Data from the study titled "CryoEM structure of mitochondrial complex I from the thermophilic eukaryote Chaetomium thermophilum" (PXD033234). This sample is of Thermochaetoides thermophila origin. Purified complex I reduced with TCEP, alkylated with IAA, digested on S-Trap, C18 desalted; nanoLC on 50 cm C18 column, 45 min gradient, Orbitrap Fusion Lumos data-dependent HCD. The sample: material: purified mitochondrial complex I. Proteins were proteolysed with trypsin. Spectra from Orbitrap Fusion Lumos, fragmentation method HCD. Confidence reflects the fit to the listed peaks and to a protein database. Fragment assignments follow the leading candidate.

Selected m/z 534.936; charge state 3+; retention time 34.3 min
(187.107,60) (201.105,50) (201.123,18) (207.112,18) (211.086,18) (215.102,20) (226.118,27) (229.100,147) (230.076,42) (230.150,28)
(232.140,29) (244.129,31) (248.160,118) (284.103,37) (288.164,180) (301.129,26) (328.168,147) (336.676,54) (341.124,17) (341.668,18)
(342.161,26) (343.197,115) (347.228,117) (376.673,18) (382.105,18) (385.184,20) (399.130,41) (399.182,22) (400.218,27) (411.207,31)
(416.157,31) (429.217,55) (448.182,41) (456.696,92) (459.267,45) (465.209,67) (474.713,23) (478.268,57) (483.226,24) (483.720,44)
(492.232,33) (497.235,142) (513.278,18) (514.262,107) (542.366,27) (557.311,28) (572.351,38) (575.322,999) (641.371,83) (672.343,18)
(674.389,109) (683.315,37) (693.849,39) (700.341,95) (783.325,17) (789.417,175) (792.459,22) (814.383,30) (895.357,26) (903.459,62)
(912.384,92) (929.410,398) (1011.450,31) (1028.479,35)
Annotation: [(248.160, "y2"), (347.228, "y3"), (478.268, "y4"), (575.322, "y5"), (288.164, "y5(2+)"), (674.389, "y6"), (789.417, "y7"), (903.459, "y8"), (244.129, "b2"), (343.197, "b3"), (400.218, "b4"), (514.262, "b5"), (700.341, "b6"), (814.383, "b7"), (929.410, "b8"), (465.209, "b8(2+)"), (1028.479, "b9"), (230.150, "y2-H2O"), (557.311, "y5-H2O"), (226.118, "b2-H2O"), (497.235, "b5-NH3"), (683.315, "b6-NH3"), (341.668, "b6-H2O(2+)"), (342.161, "b6-NH3(2+)"), (399.182, "b7-NH3(2+)"), (912.384, "b8-NH3"), (456.696, "b8-NH3(2+)"), (1011.450, "b9-NH3"), (672.343, "a6"), (187.107, "int(DV-CO)"), (201.105, "int(PM-CO)"), (201.123, "int(VT)"), (215.102, "int(DV)"), (229.100, "int(PM)"), (230.076, "int(ND)"), (301.129, "int(NW)"), (328.168, "int(VPM)"), (416.157, "int(WND)"), (429.217, "int(PMVT)")]
Matches: {"KDVGNWNDVPMVTK": "very strong"}
Molecular formula: C70H111N19O22S; Calculated mass: 1601.7872 Da; Intensity explained: 83%; Bonds covered: 11 of 13; Source protein: Protein transport protein SEC31 (CTHT_0002660, G0RZE3)